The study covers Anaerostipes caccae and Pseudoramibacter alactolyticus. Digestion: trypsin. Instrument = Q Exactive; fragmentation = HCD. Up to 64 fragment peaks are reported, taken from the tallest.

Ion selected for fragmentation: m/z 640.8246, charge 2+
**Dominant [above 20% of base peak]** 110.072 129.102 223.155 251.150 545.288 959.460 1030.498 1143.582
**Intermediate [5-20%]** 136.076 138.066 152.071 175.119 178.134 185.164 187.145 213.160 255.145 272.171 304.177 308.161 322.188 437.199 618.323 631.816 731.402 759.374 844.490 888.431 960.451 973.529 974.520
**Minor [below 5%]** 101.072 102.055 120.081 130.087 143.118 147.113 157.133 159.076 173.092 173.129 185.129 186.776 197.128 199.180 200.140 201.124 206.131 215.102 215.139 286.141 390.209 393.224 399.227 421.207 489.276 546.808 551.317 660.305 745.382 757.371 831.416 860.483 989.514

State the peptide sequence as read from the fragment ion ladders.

Precursor record: m/z 640.8246 | charge 2+ | neutral mass 1279.635 Da.

Stepping through the y ions from the C-terminus, beginning from water plus a proton (19.018):
y1 175.119: +156.101 = R
y2 272.171: +97.052 = P
y4 545.288: +273.117 = perhaps C(+57.02) + L/I, or S + W (order unknown)
y5 660.305: +115.017 = D
y6 759.374: +99.069 = V
y7 888.431: +129.057 = E
y8 959.460: +71.029 = A
y9 1030.498: +71.038 = A
y10 1143.582: +113.084 = L/I
Gap from the last y ion to MH+: 137.06 = H

b series (read from the N-terminus; start 1.007, a proton):
b2 251.150: +250.143 = perhaps H + L/I (order unknown)
b3 322.188: +71.038 = A
b4 393.224: +71.036 = A

Sequence with mass gaps: HLAAEVD[273.117]PR. L stands for leucine or isoleucine, which have the same mass.

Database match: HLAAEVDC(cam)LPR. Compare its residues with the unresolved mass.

273.117 Da is C(cam)L, whose residues add up to 273.115.
Peptide mass: 1279.634 Da (calculated).

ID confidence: 99%
Peak identities: 1030.498 is y9 | 251.150 is b2 | 110.072 is H immonium | 223.155 is a2 | 1143.582 is y10 | 959.460 is y8 | 545.288 is y4 | 304.177 is b3-H2O | 888.431 is y7 | 175.119 is y1 | 255.145 is y2-NH3 | 759.374 is y6 | 322.188 is b3 | 631.816 is p-H2O^2+ | 272.171 is y2 | 660.305 is y5 | 393.224 is b4 | 185.129 is int. LA | 157.133 is int. LA-CO | 102.055 is E immonium | 215.102 is int. VD